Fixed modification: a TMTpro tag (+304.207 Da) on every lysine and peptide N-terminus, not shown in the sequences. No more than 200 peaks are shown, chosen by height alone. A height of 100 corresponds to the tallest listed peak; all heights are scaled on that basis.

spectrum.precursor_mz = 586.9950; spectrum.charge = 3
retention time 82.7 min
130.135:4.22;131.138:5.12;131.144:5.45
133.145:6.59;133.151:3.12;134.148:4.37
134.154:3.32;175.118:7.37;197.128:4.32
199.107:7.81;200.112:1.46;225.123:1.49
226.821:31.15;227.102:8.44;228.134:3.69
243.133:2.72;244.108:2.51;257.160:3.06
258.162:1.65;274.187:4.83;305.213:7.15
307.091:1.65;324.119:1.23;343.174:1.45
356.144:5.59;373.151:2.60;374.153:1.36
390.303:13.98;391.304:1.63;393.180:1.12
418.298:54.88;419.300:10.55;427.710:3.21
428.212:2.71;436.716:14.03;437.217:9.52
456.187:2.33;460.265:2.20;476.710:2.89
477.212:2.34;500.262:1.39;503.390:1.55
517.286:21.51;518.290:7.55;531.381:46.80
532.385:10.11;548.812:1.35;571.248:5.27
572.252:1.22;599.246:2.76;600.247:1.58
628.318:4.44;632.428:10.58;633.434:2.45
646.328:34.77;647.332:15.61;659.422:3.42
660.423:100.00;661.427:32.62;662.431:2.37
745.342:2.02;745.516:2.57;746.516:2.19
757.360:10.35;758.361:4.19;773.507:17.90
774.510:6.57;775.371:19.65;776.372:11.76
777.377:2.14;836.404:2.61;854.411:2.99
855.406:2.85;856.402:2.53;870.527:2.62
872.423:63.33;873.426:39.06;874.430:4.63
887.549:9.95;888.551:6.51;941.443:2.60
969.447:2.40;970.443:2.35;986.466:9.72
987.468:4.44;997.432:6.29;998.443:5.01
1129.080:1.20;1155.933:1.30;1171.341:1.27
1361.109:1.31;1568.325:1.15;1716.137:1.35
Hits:
  IIEINPEEGWVR (99%)
Mass error: -0.3 ppm
Intensity explained: 89%
Bonds covered: 11 of 11
Observed mass: 1757.963 Da
Residues the ladder does not order: none
Explained peaks: 660.423 (b3), 872.423 (y7), 418.298 (b1), 531.381 (b2), 873.426 (y7 M+1), 646.328 (y5), 661.427 (b3 M+1), 517.286 (y4), 775.371 (y6), 773.507 (b4), 647.332 (y5 M+1), 436.716 (y7 2+), 390.303 (a1), 776.372 (y6 M+1), 632.428 (a3), 419.300 (b1 M+1), 757.360 (y6-H2O), 532.385 (b2 M+1), 887.549 (b5), 986.466 (y8), 437.217 (y7 2+ M+1), 227.102 (internal PE), 199.107 (internal PE-CO), 518.290 (y4 M+1), 175.118 (y1), 305.213 (whole tag), 133.145 (reporter), 774.510 (b4 M+1), 888.551 (b5 M+1), 356.144 (internal PEE), 131.144 (reporter), 131.138 (reporter), 274.187 (y2), 874.430 (y7 M+2), 628.318 (y5-H2O), 987.468 (y8 M+1), 134.148 (reporter), 130.135 (reporter), 758.361 (y6-H2O M+1), 228.134 (internal IN), 134.154 (reporter), 427.710 (y7-H2O 2+), 133.151 (reporter), 257.160 (y2-NH3), 854.411 (y7-H2O), 599.246 (internal PEEGW), 243.133 (internal IE), 428.212 (y7-H2O 2+ M+1), 870.527 (b5-NH3), 373.151 (internal EGW), 745.516 (a4), 244.108 (internal GW), 633.434 (a3 M+1), 969.447 (y8-NH3), 662.431 (b3 M+2), 970.443 (y8-NH3 M+1), 460.265 (y3), 746.516 (a4 M+1), 777.377 (y6 M+2), 391.304 (a1 M+1), 600.247 (internal PEEGW M+1), 503.390 (a2), 225.123 (internal IE-H2O), 200.112 (internal PE-CO M+1), 343.174 (internal GWV), 500.262 (y4-NH3), 374.153 (internal EGW M+1)

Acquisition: Proteolytic enzyme: trypsin. Run on Orbitrap Fusion Lumos.